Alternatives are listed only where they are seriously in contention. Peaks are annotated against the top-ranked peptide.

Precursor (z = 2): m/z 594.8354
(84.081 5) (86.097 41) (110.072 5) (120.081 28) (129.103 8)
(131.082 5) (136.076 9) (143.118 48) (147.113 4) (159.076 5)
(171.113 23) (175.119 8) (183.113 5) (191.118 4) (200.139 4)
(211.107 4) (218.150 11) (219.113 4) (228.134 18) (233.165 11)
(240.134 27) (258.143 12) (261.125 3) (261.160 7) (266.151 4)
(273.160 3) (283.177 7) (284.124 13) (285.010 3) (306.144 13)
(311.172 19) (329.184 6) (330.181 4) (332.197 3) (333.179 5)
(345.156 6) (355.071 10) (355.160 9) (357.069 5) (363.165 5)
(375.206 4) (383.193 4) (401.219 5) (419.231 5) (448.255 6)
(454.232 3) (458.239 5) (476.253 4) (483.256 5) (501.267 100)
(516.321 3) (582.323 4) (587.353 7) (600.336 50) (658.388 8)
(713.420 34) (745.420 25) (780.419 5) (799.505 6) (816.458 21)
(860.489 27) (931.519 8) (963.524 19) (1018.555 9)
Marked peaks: {"imm K-17": 84.081, "imm L/I": 86.097, "imm F": 120.081, "y(1)-18": 129.103, "internal SA-28": 131.082, "a(2)": 143.118, "y(1)": 147.113, "internal SA": 159.076, "b(2)": 171.113, "internal AF-28": 191.118, "y(2)-18": 200.139, "y(2)": 218.150, "internal AF": 219.113, "internal FI-28": 233.165, "b(3)-18": 240.134, "b(3)": 258.143, "internal FI": 261.160, "internal PAD": 284.124, "internal SAF": 306.144, "b(4)-18": 311.172, "b(4)": 329.184, "internal AFI": 332.197, "y(3)": 333.179, "internal PADA": 355.160, "internal VPAD": 383.193, "internal ISAF": 419.231, "a(5)": 448.255, "b(5)-18": 458.239, "b(5)": 476.253, "y(5)-18": 483.256, "y(5)": 501.267, "y(6)-18": 582.323, "y(6)": 600.336, "y(7)": 713.420, "y(8)": 860.489, "y(9)": 931.519, "y(10)": 1018.555}
Ranking:
#1 GISAFIVPADAK (prob. 75%)
#2 GISAFLVPADAK (prob. 20%)
Measured neutral mass: 1187.656 Da

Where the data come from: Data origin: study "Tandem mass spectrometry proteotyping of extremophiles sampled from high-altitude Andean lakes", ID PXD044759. Sample conditions: organism: unclassified Chromatiaceae bacterium; strain: isolate SS13; material: cells. Cleavage enzyme: trypsin. What were the spectra measured on? Q Exactive HF.